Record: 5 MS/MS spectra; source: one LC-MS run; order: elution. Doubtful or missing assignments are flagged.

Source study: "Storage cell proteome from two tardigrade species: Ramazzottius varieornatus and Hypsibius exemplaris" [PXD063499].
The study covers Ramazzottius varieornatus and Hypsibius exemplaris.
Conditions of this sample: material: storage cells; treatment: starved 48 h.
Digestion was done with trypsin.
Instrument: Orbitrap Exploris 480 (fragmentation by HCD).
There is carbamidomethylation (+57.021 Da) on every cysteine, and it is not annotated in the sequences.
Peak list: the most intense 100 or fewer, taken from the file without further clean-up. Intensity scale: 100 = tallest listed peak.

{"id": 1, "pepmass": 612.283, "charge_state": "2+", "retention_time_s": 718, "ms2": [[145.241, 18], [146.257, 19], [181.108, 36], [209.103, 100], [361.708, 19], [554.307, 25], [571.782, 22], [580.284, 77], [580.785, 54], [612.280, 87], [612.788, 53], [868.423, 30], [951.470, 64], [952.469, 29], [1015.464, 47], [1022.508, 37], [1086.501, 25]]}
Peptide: HAM[+15.9949]EANPNAPR
Certainty: 0.90
Theoretical neutral mass: 1222.5513 Da
Interpreted peaks:
b2 209.103
parent²⁺ 612.280
parent-CH4SO²⁺ 580.284
y9-CH4SO 951.470
parent-CH4SO²⁺ M+1 580.785
parent²⁺ M+1 612.788
y9 1015.464
y10-CH4SO 1022.508
a2 181.108
y8 868.423
y9-CH4SO M+1 952.469
y5 554.307
y10 1086.501

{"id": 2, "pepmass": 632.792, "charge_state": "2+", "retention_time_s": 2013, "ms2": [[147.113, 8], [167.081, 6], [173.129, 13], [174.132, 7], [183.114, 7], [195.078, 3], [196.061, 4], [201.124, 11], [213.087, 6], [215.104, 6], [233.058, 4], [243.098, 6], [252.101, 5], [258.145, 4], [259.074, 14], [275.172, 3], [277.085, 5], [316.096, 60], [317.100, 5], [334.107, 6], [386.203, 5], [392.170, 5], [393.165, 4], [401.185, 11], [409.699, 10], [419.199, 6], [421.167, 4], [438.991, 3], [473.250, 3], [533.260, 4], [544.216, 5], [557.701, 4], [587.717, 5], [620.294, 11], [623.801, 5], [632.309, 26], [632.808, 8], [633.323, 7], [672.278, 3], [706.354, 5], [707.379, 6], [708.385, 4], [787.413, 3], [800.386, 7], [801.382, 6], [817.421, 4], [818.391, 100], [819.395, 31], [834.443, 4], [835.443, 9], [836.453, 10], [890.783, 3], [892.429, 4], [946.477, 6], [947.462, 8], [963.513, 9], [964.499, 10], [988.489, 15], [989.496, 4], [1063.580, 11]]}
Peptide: EM[+15.9949]GLPTSEEQK
Certainty: 0.90
Theoretical neutral mass: 1263.5653 Da
Interpreted peaks:
y7 818.391
b3-H2O 316.096
y7 M+1 819.395
y9 988.489
b2-H2O 259.074
y5 620.294
y7-NH3²⁺ 401.185
y7²⁺ 409.699
y1 147.113
y7-H2O 800.386
b3 334.107
b2-CH4SO 213.087
b2 277.085
b3-H2O M+1 317.100
y3-H2O 386.203
y2-NH3 258.145
y4 533.260
y9 M+1 989.496
y2 275.172

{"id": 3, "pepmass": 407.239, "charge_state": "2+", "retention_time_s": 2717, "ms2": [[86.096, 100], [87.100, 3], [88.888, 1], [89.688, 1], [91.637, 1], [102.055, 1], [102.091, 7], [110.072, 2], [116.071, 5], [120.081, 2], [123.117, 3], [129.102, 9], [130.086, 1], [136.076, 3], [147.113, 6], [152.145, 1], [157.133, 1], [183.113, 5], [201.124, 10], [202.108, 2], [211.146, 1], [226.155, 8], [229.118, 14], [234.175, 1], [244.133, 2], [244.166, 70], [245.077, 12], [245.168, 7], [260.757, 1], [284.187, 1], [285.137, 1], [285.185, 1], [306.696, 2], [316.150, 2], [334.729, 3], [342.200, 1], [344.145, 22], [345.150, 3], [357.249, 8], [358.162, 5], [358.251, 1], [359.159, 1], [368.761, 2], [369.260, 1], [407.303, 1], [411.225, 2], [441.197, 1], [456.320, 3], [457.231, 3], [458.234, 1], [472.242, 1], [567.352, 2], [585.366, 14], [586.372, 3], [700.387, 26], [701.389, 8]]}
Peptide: IDEVIPK
Certainty: 0.98
Theoretical neutral mass: 812.4644 Da
Interpreted peaks:
immonium L/I 86.096
y2 244.166
y6 700.387
DEV internal 344.145
b2 229.118
y5 585.366
DE internal 245.077
a2 201.124
y1-H2O 129.102
y3 357.249
y6 M+1 701.389
y2-H2O 226.155
y2 M+1 245.168
y1 147.113
b3 358.162
y4 456.320
b4 457.231
immonium L/I M+1 87.100
y5 M+1 586.372
DEV internal M+1 345.150
y5-H2O 567.352
y1-NH3 130.086
immonium E 102.055
b4 M+1 458.234
EVI internal 342.200
IP internal 211.146
y3 M+1 358.251

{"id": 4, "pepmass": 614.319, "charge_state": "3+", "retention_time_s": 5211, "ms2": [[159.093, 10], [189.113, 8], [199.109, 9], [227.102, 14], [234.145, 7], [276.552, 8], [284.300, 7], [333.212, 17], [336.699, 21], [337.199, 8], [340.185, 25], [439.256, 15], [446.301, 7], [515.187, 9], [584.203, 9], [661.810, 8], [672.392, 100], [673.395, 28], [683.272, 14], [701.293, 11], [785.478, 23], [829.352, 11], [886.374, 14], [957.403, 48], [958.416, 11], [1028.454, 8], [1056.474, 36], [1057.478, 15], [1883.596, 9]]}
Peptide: unassigned

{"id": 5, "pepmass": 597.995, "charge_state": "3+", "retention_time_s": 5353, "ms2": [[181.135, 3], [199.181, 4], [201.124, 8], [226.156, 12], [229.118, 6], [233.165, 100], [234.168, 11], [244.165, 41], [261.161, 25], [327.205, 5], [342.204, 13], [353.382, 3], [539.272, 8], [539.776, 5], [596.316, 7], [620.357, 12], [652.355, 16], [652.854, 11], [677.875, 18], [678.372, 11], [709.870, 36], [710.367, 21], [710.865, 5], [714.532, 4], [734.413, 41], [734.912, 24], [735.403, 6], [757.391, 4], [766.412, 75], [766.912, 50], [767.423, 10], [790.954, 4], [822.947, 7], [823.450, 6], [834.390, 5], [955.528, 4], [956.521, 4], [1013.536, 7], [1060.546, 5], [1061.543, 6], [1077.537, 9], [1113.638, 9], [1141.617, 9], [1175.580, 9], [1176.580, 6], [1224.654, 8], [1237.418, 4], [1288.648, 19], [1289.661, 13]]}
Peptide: FIIDLITQRDSVM[+15.9949]PK
Certainty: 0.90
Theoretical neutral mass: 1790.9601 Da
Interpreted peaks:
a2 233.165
y13²⁺ 766.412
y13²⁺ M+1 766.912
y13-CH4SO²⁺ 734.413
y2 244.165
y12²⁺ 709.870
b2 261.161
y13-CH4SO²⁺ M+1 734.912
y12²⁺ M+1 710.367
y12-CH4SO²⁺ 677.875
y11²⁺ 652.355
IID internal 342.204
y11-CH4SO²⁺ 620.357
y2-H2O 226.156
y11²⁺ M+1 652.854
y12-CH4SO²⁺ M+1 678.372
a2 M+1 234.168
y9 1077.537
ID-CO internal 201.124
y9²⁺ 539.272
y14²⁺ 822.947
y9-CH4SO 1013.536
ID internal 229.118
y14²⁺ M+1 823.450
y3-CH4SO 327.205
y12²⁺ M+2 710.865
y9²⁺ M+1 539.776
y14-CH4SO²⁺ 790.954